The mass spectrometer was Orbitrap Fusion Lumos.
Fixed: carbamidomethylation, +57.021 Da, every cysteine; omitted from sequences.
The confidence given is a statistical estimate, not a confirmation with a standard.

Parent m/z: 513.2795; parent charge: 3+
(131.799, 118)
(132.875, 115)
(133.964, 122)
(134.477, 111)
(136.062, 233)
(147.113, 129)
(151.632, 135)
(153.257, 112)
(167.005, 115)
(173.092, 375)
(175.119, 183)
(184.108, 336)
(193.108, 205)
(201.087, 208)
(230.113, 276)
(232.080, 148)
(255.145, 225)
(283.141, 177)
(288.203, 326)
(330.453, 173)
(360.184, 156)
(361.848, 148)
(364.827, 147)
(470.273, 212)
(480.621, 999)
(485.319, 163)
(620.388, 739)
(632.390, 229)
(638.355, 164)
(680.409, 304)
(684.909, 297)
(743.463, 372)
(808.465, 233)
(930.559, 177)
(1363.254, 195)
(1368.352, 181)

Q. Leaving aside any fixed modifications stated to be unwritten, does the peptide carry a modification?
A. Yes, the peptide bears phosphorylation on S10.

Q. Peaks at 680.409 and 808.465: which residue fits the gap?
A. Taking the difference yields 128.056, in agreement with glutamine (Q), residue mass 128.059.

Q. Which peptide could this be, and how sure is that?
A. AELRPLQFKS(ph)IR [99%]

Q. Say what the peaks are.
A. 175.119 is y1; 288.203 is y2; 201.087 is b2; 470.273 is b4; 680.409 is b6; 808.465 is b7; 485.319 is y4-H3PO4; 632.390 is y5-H3PO4; 620.388 is y10-H3PO4++; 684.909 is y11-H3PO4++; 173.092 is a2; 480.621 is prec-H3PO4+++